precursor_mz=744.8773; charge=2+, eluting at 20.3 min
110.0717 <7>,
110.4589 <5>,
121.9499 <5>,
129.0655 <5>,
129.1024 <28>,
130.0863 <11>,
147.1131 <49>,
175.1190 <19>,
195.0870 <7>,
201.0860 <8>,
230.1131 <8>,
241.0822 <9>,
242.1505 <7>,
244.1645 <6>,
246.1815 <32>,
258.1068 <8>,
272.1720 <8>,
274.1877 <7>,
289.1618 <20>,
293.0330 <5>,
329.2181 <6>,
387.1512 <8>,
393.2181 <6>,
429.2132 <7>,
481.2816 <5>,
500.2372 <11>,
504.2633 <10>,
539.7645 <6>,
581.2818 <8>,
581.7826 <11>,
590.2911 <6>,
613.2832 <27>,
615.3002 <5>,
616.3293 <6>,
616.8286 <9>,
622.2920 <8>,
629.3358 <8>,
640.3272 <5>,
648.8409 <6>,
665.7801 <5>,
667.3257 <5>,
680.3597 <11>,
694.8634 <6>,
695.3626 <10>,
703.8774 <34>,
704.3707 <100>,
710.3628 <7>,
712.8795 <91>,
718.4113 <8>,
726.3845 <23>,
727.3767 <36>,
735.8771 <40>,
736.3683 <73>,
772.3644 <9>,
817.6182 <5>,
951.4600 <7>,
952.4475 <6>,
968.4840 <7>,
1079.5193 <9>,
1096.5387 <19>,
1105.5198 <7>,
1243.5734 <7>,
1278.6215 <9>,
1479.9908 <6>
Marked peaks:
y1-H2O 129.1024
y1-NH3 130.0863
y1 147.1131
a2 230.1131
b2-NH3 241.0822
y2 246.1815
b2 258.1068
y3-CH4SO 329.2181
b3 387.1512
y3 393.2181
b9-H2O^2 539.7645
b10-H2O^2 613.2832
y10^2 616.3293
b10^2 622.2920
precursor-CH4SO^2 712.8795
precursor-H2O^2 735.8771
precursor-NH3^2 736.3683
b6 772.3644
b8-NH3 951.4600
b8 968.4840
b9-NH3 1079.5193
b9 1096.5387
b10 1243.5734
Proposed peptide: QEETQRPVQM[Oxidation]VK
Certainty: 99%
Other candidates: -
Modifications: oxidation on M10
Calculated mass: 1487.7402 Da
Intensity explained: 50%
Cleavages seen: 7 of 11
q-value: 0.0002
Protein: EH domain-containing protein 3 (Ehd3, Q9QXY6)
Position in protein: 399-410
Protein's organism: Mus musculus
Neutral mass: 1487.740 Da

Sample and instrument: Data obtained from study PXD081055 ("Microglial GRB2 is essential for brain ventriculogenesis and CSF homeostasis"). The sample material stems from Mus musculus. Sample details: material: whole brain; genotype: wild type (Grb2 fl/fl control). The sample was digested using trypsin. Recorded with HCD fragmentation (instrument: Q Exactive Plus).